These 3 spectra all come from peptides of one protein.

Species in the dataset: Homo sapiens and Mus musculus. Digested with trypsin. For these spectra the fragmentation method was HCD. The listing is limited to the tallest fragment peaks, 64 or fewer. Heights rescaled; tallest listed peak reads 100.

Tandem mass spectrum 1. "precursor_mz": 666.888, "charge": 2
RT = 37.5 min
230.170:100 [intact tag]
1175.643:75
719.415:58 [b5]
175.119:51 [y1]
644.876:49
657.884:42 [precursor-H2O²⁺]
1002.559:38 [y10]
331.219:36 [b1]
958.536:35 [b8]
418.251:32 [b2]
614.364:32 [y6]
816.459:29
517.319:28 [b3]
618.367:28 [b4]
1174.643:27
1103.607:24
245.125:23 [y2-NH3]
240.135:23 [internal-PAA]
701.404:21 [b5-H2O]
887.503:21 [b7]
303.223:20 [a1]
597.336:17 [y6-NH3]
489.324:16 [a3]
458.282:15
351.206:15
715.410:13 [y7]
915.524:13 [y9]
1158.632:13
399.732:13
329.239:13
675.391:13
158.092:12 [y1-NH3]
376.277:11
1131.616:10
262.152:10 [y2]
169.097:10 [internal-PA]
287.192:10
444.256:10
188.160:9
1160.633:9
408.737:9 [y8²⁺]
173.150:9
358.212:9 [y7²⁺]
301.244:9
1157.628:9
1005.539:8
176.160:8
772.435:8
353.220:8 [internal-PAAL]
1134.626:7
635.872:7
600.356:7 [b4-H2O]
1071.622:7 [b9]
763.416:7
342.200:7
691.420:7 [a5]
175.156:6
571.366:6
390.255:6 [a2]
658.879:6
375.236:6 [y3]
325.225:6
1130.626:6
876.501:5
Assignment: (+229.16)-TSVTTPAALSR
Reliability: almost certain, 99%

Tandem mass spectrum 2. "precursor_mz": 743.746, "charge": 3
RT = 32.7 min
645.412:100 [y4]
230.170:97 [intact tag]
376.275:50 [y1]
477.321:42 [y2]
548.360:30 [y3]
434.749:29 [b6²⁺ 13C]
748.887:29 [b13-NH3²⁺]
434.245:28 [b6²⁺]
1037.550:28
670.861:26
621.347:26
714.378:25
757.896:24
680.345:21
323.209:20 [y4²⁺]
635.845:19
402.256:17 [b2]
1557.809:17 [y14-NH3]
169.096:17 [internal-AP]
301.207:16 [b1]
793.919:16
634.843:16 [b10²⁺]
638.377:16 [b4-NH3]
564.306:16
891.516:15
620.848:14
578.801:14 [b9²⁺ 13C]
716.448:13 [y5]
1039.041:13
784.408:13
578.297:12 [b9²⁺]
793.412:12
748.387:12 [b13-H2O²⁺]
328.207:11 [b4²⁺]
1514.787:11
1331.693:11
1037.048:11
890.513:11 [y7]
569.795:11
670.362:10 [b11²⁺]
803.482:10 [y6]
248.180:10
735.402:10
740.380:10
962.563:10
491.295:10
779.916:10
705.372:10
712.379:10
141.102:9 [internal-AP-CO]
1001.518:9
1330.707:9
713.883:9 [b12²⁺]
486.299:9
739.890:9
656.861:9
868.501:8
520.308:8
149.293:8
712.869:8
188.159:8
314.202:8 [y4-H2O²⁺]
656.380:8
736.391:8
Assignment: (+229.16)-ATPRPDSNSLASSAPATK(+229.16)
Reliability: almost certain, 99%

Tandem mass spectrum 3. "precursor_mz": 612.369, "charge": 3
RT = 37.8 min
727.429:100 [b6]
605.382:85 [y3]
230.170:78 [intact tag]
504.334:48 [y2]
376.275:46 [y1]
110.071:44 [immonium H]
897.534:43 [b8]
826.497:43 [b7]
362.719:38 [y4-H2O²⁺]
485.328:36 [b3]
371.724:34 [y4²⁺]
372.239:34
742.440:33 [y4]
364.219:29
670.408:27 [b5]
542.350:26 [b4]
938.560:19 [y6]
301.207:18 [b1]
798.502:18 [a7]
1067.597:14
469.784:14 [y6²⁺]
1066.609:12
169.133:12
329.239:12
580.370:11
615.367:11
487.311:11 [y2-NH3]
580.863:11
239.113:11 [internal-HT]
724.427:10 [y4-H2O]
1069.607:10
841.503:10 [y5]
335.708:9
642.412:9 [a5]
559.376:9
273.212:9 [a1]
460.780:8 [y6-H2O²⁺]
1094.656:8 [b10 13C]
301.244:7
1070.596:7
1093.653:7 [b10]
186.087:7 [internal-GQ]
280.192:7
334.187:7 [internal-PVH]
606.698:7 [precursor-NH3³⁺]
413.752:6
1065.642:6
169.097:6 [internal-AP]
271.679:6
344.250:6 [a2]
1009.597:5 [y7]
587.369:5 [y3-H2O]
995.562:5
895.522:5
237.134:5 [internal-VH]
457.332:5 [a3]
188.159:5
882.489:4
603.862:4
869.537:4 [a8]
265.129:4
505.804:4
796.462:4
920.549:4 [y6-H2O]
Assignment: (+229.16)-AALGQGVAPVHTQK(+229.16)
Reliability: almost certain, 99%

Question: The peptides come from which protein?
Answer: Treacle protein (Tcof1, O08784, Mus musculus).

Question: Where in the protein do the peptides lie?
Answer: AALGQGVAPVHTQK (636-649), TSVTTPAALSR (905-915), ATPRPDSNSLASSAPATK (1065-1082).

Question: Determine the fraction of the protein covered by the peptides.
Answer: Sequence coverage is 3% (43 of 1320 residues).